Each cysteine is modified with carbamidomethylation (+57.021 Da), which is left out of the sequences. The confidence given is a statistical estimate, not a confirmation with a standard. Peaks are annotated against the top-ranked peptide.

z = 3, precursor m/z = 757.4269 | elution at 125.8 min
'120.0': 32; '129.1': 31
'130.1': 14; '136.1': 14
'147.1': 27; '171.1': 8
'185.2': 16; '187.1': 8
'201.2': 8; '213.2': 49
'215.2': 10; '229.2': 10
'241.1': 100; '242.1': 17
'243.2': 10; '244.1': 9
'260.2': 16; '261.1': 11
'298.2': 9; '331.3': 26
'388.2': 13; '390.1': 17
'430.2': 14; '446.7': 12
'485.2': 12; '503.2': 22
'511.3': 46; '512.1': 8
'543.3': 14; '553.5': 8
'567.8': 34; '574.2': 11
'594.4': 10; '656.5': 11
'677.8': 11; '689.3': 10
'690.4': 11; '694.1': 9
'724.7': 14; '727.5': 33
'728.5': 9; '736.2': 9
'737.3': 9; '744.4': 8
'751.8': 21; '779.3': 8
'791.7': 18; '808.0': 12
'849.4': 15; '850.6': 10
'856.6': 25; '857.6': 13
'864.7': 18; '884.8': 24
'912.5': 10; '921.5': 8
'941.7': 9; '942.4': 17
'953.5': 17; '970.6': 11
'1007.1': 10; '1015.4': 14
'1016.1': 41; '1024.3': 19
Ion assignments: 147.1 = y1, 260.2 = y2, 331.3 = y3, 430.2 = y4, 543.3 = y5, 656.5 = y6, 727.5 = y7, 856.6 = y8, 791.7 = y14(2+), 884.8 = y16(2+), 241.1 = b2, 388.2 = b3, 503.2 = b4, 574.2 = b5, 689.3 = b6, 594.4 = b10(2+), 808.0 = b14(2+), 864.7 = b15(2+), 970.6 = b17(2+), 129.1 = y1-H2O, 213.2 = a2, 120.0 = F immonium, 728.5 = y7+i, 857.6 = y8+i
Interpretation: [+26.0157]-VDFDADKLKENLEALLVALK [probable, 85%]; else other [unlikely, 15%]
Modifications: an acetaldehyde adduct on the N-terminus | Calculated monoisotopic mass: 2269.2569 Da | Precursor error: +0.8 ppm | Explained intensity: 50% | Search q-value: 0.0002 | Measured neutral mass: 2269.259 Da

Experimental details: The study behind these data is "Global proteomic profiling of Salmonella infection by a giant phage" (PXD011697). The sample under study is from Salmonella phage SPN3US. The protease here was trypsin. Tandem mass spectra were obtained on Orbitrap Fusion Lumos. Fragments were measured at unit resolution, so match them within 0.5 m/z.